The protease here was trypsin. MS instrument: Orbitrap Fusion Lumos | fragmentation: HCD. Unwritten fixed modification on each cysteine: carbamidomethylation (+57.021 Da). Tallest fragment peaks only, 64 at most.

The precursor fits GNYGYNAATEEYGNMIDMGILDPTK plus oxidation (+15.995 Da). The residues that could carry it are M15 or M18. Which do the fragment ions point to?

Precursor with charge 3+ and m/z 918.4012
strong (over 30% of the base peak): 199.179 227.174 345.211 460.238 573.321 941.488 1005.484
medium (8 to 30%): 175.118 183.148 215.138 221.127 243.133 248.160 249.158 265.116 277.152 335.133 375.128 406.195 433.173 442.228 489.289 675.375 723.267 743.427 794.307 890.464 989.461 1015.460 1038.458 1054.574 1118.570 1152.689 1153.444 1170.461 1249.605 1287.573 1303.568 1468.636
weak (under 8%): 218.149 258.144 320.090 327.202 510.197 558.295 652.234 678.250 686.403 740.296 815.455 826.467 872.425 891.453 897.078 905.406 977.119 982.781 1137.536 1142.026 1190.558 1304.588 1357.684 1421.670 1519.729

Take y8 at 890.464, y9 at 1005.484 and y10 at 1118.570: this evidence fits M18 and not M15. It sits on M18: GNYGYNAATEEYGNMIDM(ox)GILDPTK.

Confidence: 99%
Labelled peaks: 199.179 = IL-CO internal; 227.174 = IL internal; 248.160 = y2; 320.090 = DM(ox)G internal; 327.202 = y3-H2O; 335.133 = b3; 345.211 = y3; 375.128 = b4-NH3; 433.173 = IDM(ox)G internal; 442.228 = y4-H2O; 460.238 = y4; 573.321 = y5; 652.234 = b6-NH3; 686.403 = y6; 723.267 = b7-NH3; 740.296 = b7; 743.427 = y7; 794.307 = b8-NH3; 826.467 = y8-CH4SO; 890.464 = y8; 941.488 = y9-CH4SO; 1005.484 = y9; 1054.574 = y10-CH4SO; 1118.570 = y10; 1153.444 = b11-NH3; 1170.461 = b11; 1249.605 = y11; 1519.729 = y14-CH4SO